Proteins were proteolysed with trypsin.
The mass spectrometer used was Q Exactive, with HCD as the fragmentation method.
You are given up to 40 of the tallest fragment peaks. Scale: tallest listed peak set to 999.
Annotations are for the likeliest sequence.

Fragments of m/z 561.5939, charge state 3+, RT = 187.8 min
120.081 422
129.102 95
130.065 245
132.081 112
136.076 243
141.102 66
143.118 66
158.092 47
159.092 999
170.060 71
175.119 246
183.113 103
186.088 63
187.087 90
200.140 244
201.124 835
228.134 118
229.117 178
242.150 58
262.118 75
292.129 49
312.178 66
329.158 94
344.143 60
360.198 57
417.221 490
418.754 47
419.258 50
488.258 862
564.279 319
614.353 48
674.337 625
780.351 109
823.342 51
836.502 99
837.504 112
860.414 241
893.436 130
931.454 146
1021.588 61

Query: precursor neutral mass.
The m/z less the proton mass (1.00728), all multiplied by 3, is 1681.760 Da.

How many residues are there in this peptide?
Number of residues: 15.

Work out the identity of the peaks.
ion	m/z
y1+	175.119
y3+	360.198
y4+	417.221
y5+	488.258
y6+	674.337
y7+	860.414
y8+	931.454
b2+	229.117
b3+	344.143
b8+	823.342
y1-NH3+	158.092
y6-NH3++	329.158
a2+	201.124
internal NA	186.088
internal GYA	292.129
imm Y	136.076
imm W	159.092

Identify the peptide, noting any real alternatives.
DLDSTGYAWWAGNAR
How sure: confident

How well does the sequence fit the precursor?
The theoretical value, m/z 561.5901, yields a relative error of +6.8 ppm.

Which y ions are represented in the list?
y1, y3, y4, y5, y6, y7 and y8.